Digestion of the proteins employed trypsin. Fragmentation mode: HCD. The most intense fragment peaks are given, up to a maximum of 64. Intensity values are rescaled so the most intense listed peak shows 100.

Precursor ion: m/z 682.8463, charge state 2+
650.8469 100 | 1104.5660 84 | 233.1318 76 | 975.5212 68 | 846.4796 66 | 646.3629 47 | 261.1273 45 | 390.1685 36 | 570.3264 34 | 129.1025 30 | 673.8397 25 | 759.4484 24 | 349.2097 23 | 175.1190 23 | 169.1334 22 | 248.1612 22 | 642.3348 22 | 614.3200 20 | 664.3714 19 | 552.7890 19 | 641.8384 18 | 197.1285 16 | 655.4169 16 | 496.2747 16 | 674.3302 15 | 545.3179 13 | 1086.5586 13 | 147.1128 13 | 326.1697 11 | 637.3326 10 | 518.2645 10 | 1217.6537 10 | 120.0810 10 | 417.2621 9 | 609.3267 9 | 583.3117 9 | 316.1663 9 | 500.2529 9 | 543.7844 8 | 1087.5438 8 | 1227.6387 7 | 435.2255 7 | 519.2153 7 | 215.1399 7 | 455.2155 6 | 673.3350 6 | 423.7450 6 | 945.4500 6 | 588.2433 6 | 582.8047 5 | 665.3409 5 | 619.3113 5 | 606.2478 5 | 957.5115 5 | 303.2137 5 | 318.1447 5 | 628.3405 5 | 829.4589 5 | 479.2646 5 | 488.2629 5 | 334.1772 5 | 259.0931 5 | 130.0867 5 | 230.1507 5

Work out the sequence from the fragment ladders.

Precursor m/z = 682.8463, charge = 2+, neutral mass = 1363.678 Da.

y fragments, read from the C-terminus, starting with one water and one proton (19.018):
y1 175.1190: +156.1012 = R
y2 303.2137: +128.0947 = K
y3 417.2621: +114.0484 = N
y4 545.3179: +128.0558 = Q
y5 646.3629: +101.0450 = T
y6 759.4484: +113.0855 = L/I
y7 846.4796: +87.0312 = S
y8 975.5212: +129.0416 = E
y9 1104.5660: +129.0448 = E
y10 1217.6537: +113.0877 = L/I
The whole peptide (MH+) lies 147.03 above the last y ion, matching M(+15.99)

b-ion series, N-terminus onward, starting at 1.007 (a proton):
b2 261.1273: +260.1200 = maybe L/I + M(+15.99), or P + Y; order not shown
b3 390.1685: +129.0412 = E
b4 519.2153: +129.0468 = E
b5 606.2478: +87.0325 = S

Matched peptide: M[Oxidation]LEESLTQNKR. Calculated mass: 1363.677 Da. The masses do not tell L from I, so that choice is not read from the ladders.

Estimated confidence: secure, 99%
Peak labels: 175.1190 (y(1)), 197.1285 (b(2)-CH4SO), 215.1399 (LT internal), 233.1318 (a(2)), 259.0931 (EE internal), 261.1273 (b(2)), 303.2137 (y(2)), 326.1697 (b(3)-CH4SO), 390.1685 (b(3)), 417.2621 (y(3)), 423.7450 (y(7)++), 455.2155 (b(4)-CH4SO), 479.2646 (y(8)-H2O++), 488.2629 (y(8)++), 519.2153 (b(4)), 543.7844 (y(9)-H2O++), 545.3179 (y(4)), 552.7890 (y(9)++), 588.2433 (b(5)-H2O), 606.2478 (b(5)), 609.3267 (y(10)++), 646.3629 (y(5)), 650.8469 (prec-CH4SO++), 673.8397 (prec-H2O++), 674.3302 (prec-NH3++), 759.4484 (y(6)), 829.4589 (y(7)-NH3), 846.4796 (y(7)), 957.5115 (y(8)-H2O), 975.5212 (y(8)), 1086.5586 (y(9)-H2O), 1087.5438 (y(9)-NH3), 1104.5660 (y(9)), 1217.6537 (y(10))